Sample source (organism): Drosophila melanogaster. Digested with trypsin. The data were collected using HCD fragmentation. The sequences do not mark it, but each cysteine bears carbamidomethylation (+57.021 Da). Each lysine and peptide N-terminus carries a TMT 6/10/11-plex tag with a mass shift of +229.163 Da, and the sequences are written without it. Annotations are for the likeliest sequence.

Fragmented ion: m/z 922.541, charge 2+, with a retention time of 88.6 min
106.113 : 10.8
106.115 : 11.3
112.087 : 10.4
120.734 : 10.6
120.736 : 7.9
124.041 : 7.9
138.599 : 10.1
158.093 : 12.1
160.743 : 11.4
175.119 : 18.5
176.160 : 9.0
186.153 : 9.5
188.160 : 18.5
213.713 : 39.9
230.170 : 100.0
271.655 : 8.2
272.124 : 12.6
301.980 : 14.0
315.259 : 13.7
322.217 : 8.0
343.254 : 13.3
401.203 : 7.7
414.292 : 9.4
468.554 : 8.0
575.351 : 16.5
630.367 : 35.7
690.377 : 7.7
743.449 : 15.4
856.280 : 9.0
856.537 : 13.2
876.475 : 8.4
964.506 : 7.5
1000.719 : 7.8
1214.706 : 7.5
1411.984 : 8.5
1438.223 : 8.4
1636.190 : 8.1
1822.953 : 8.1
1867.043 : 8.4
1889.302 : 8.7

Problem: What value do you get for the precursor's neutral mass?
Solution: 1843.067 Da, i.e. (m/z − 1.00728) × 2.

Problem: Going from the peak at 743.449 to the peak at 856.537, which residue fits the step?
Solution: They sit 113.088 apart, and that matches leucine or isoleucine (L/I) (residue mass 113.084).

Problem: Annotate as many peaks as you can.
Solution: 175.119 (y1 +R); 575.351 (y5); 690.377 (y6 +D); 1214.706 (y11); 343.254 (b1 +L); 414.292 (b2 +A); 630.367 (b4 +TD); 743.449 (b5 +L); 856.537 (b6 +I); 158.093 (y1-NH3); 315.259 (a1); 401.203 (int(ATDL)); 112.087 (immonium R-NH3); 230.170 (cleaved tag)

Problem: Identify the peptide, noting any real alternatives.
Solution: LATDLIVAQDLSISR - 0.99

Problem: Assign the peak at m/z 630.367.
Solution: At m/z 630.367 the ion is b4, which denotes the first 4 residues (LATD), charge 1+.

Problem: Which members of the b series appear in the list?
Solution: b1, b2, b4, b5 and b6.

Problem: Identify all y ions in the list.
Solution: y1, y5, y6 and y11.

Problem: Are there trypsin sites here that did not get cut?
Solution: The peptide contains none.